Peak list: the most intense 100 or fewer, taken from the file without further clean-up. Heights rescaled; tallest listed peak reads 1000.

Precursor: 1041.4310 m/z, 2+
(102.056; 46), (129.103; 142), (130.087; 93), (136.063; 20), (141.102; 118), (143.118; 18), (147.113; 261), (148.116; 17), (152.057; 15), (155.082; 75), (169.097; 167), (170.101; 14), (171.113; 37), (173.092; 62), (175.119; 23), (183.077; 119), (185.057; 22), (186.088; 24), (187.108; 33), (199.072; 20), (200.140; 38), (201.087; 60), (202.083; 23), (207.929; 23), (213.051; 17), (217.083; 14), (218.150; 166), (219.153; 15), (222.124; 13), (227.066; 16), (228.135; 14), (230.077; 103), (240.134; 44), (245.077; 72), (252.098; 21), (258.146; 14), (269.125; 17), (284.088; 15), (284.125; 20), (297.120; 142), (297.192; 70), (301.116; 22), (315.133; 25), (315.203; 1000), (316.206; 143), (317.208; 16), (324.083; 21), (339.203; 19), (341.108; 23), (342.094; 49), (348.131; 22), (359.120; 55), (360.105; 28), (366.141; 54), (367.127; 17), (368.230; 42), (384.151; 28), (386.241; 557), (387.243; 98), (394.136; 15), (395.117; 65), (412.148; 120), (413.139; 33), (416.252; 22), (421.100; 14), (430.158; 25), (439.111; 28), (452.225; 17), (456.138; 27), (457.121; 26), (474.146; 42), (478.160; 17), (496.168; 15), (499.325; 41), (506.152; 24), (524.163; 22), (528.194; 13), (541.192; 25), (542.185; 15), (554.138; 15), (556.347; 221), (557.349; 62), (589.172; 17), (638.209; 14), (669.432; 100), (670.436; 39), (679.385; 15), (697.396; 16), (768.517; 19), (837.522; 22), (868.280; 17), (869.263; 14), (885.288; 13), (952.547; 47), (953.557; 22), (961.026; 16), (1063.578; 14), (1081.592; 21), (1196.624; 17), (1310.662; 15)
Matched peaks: y1 +K at 147.113; y2 +A at 218.150; y3 +P at 315.203; y4 +A at 386.241; y5 +L at 499.325; y6 +G at 556.347; y7 +L at 669.432; b2 +EA at 201.087; b3 +N at 315.133; b4 +D at 430.158; y1-H2O at 129.103; y1-NH3 at 130.087; y2-H2O at 200.140; y3-H2O at 297.192; y4-H2O at 368.230; y9-H3PO4 at 837.522; y10-H3PO4 at 952.547; y11-H3PO4 at 1081.592; y12-H3PO4 at 1196.624; y13-H3PO4 at 1310.662; b2-H2O at 183.077; b3-H2O at 297.120; b4-H2O at 412.148; b5-H2O at 541.192; b8-H2O at 885.288; a1 at 102.056; a2 at 173.092; int(AP-CO) at 141.102; int(LG-CO) at 143.118; int(AP) at 169.097; int(LG) at 171.113; int(AN) at 186.088; int(ND-CO) at 202.083; int(DE-CO) at 217.083; int(DE-H2O) at 227.066; int(ND) at 230.077; int(APA) at 240.134; int(DE) at 245.077; int(AND) at 301.116; int(GLAP) at 339.203; int(NDE-H2O) at 341.108; int(DED-H2O) at 342.094; int(NDE) at 359.120; int(DED) at 360.105; int(NDED) at 474.146; y1 M+1 at 148.116; int(AP) M+1 at 170.101; y2 M+1 at 219.153; y3 M+1 at 316.206; y3 M+2 at 317.208; y4 M+1 at 387.243; y6 M+1 at 557.349; y7 M+1 at 670.436; y10-H3PO4 M+1 at 953.557
Top hit: EANDEDNDEDS(ph)VLGLAPAK, very strong
Modifications: phosphorylation on S11 | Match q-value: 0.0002 | Measured neutral mass: 2080.847 Da

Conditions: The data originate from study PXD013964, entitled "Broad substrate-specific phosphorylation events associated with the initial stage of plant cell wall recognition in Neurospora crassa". Origin (species): Neurospora crassa. Conditions of this sample: strain: FGSC 2489; genotype: wild type; medium: Vogel's salts, pre-grown on 2% sucrose; treatment: D-galacturonic acid + L-rhamnose; dose: 1 mM each; time: 2 minute; extract: IMAC phosphopeptide enrichment. Digestion: trypsin. Instrument = Q Exactive.